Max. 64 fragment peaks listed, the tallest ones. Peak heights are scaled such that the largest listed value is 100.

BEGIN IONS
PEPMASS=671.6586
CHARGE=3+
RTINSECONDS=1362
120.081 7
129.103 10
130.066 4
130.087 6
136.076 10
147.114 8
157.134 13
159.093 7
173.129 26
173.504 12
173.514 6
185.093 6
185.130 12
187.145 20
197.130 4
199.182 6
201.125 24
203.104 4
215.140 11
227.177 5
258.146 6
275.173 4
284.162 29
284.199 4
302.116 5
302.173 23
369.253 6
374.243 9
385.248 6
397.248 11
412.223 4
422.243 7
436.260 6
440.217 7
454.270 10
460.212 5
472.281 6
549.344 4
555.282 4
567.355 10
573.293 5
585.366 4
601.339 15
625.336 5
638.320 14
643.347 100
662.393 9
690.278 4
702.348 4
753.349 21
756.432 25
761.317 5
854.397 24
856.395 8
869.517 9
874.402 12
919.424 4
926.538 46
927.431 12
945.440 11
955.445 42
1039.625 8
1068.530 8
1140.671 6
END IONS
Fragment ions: 147.114 y1, 275.173 y2, 422.243 y3, 638.320 y5, 753.349 y6, 854.397 y7, 955.445 y8, 1068.530 y9, 185.130 b2, 573.293 b6, 874.402 b8, 945.440 b9, 129.103 y1-18, 130.087 y1-17, 258.146 y2-17, 555.282 b6-18, 856.395 b8-18, 927.431 b9-18, 157.134 a2, 120.081 Imm-F, 159.093 Imm-W
First choice: IATTGEWDALTTDSEFQK, probability 99%
Modifications: none | Molecular formula: C88H133N21O33 | Mass error: +8.2 ppm | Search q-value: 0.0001 | Protein: Pyruvate decarboxylase isozyme 3 (PDC6, P26263) | Organism: Saccharomyces cerevisiae | Residues whose order the peaks leave open: I1-A2, T3-E6, W7-D8, S14-E15
Probably co-isolated: SLTIGLIPGDGIGK, charge 2, m/z 670.90; its peaks: 201.125 b2, 302.173 b3, 374.243 y4, 472.281 b5, 585.366 b6, 643.347 y7, 756.432 y8, 869.517 y9, 926.538 y10, 1039.625 y11, 1140.671 y12

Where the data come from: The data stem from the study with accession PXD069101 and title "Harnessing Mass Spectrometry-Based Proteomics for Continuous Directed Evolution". Source organism: Saccharomyces cerevisiae. The sample: method: nano C18 LC, Orbitrap Fusion DDA, label-free. The sample was digested using trypsin. Dissociation method: HCD.